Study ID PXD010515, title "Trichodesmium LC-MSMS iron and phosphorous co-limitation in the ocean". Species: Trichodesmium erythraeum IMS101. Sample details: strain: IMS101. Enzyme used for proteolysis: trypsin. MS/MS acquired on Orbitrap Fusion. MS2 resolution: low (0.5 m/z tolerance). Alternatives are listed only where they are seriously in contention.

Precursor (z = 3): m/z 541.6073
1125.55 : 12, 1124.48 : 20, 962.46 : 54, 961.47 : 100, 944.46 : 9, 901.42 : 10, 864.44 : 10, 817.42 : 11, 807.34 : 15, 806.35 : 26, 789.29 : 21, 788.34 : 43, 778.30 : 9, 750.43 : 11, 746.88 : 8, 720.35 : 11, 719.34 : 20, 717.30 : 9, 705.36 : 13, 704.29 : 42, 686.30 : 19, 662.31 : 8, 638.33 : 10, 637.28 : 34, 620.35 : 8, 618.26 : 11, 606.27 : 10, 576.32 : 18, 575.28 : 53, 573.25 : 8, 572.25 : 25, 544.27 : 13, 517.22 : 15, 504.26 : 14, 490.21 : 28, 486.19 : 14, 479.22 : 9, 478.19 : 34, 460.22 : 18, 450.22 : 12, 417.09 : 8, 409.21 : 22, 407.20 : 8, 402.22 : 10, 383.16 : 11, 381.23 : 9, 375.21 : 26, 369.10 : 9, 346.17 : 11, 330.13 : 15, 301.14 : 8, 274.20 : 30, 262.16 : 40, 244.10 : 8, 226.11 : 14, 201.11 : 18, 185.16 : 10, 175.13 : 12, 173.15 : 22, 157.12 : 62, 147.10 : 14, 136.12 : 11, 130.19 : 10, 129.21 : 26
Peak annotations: 147.10 is y1; 262.16 is y2; 375.21 is y3; 504.26 is y4; 575.28 is y5; 704.29 is y6; 817.42 is y7; 572.25 is b5; 719.34 is b6; 806.35 is b7; 460.22 is b8++; 486.19 is y4-H2O; 686.30 is y6-H2O; 788.34 is b7-H2O; 901.42 is b8-H2O; 381.23 is a4; 544.27 is a5; 409.21 is b4 or y7++; 136.12 is imm. Y; 573.25 is b5 iso1; 576.32 is y5 iso1; 705.36 is y6 iso1; 720.35 is b6 iso1; 789.29 is b7-H2O iso1; 807.34 is b7 iso1
Peptide: ASIHYFSLEAEIDK
Match probability: 99%
Competing matches: none in contention
PTMs: none | Formula: C74H111N17O24 | Theoretical neutral mass: 1621.7988 Da | Error: +0.8 ppm | Matched intensity: 42% | Cleavages seen: 9 of 13 | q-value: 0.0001 | Species: Trichodesmium erythraeum | Observed mass: 1621.800 Da